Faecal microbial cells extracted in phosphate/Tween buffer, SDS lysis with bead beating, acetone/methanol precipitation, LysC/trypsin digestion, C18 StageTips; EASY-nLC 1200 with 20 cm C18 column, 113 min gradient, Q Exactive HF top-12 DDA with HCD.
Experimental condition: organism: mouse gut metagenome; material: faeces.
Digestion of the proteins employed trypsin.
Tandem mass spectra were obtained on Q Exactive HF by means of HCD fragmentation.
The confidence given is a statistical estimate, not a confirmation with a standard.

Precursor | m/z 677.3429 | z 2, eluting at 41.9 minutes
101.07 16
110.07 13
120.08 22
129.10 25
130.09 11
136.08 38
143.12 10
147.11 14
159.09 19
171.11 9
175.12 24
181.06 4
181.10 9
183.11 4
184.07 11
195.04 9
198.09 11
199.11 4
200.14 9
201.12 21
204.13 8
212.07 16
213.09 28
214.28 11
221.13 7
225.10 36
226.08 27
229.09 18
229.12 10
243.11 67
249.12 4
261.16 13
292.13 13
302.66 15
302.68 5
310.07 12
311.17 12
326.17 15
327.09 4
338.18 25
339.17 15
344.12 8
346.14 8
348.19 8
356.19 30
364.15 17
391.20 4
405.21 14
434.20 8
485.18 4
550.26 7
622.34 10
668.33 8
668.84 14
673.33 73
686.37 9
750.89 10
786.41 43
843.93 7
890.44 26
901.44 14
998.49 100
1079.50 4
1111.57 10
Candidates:
* QNLPDLPAASGDR	0.99
PTMs: none
Precursor mass error: +2.1 ppm
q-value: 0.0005
Observed mass: 1352.671 Da
Explained peaks: 101.07 is a1; 175.12 is y1; 201.12 is int. DL-CO; 213.09 is int. PD; 225.10 is b2-H2O; 226.08 is b2-NH3; 229.12 is int. DL; 243.11 is b2; 326.17 is int. LPD; 338.18 is b3-H2O; 339.17 is b3-NH3; 356.19 is b3; 434.20 is y4; 550.26 is b5-H2O; 668.33 is prec-H2O 2+; 673.33 is y7; 786.41 is y8; 901.44 is y9; 998.49 is y10; 1111.57 is y11
Likely interfering peptide: NNDWEQGIRPSNTLGSGGK (3+, m/z 677.33): 147.11 is y1; 204.13 is y2; 229.09 is b2; 261.16 is y3; 344.12 is b3; 348.19 is y4; 405.21 is y5